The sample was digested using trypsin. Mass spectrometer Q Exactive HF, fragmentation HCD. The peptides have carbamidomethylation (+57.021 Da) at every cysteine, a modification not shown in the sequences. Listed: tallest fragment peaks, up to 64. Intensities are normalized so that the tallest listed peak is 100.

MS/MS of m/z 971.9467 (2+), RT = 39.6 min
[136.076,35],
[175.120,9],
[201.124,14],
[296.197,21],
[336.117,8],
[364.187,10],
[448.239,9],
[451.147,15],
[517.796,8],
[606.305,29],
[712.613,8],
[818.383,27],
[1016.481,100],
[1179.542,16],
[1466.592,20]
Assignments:
* 1016.481 = y9
* 136.076 = imm(Y)
* 606.305 = y5
* 818.383 = y7
* 296.197 = b3-H2O
* 1179.542 = y10
* 451.147 = YGDD internal
* 201.124 = b2
* 364.187 = SIY internal
* 175.120 = y1
* 448.239 = y3
* 336.117 = YGD internal
Likeliest peptide: ISIYGDDYPTPDGTCIR
Certainty: very high, 99%
Chemical formula: C84H127N21O30S
Error: +0.5 ppm
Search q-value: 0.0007
Measured neutral mass: 1941.879 Da